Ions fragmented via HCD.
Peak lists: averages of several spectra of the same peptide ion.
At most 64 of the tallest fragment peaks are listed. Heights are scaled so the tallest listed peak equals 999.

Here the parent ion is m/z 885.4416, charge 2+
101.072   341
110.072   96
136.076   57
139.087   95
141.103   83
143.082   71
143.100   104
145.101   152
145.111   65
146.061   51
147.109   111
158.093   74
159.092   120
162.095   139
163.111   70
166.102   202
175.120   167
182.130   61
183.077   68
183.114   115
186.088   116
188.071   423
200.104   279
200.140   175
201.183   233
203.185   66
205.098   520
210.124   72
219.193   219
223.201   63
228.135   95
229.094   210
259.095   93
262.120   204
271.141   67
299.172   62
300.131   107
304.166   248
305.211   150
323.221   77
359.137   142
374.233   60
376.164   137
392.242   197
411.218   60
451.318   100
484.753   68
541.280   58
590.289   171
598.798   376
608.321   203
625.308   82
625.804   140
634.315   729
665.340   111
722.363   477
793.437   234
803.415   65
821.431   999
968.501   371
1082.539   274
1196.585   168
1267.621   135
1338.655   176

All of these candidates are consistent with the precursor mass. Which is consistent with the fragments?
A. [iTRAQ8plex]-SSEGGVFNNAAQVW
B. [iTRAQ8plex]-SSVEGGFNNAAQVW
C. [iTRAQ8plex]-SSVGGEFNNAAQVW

A, which is [iTRAQ8plex]-SSEGGVFNNAAQVW. b and y ions matched in the spectrum: 12 for A, 9 for B and 9 for C.

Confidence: confident
Peak labels:
205.098: y(1)
304.166: y(2)
392.242: b(1)
608.321: b(3)
665.340: b(4)
722.363: b(5)
821.431: b(6)
968.501: b(7)
1082.539: b(8)
1196.585: b(9)
1267.621: b(10)
1338.655: b(11)
803.415: b(6)-H2O
793.437: a(6)
271.141: internal-AAQ
299.172: internal-AQV
300.131: internal-NNA
376.164: internal-FNN
101.072: imm. Q
159.092: imm. W
305.211: whole tag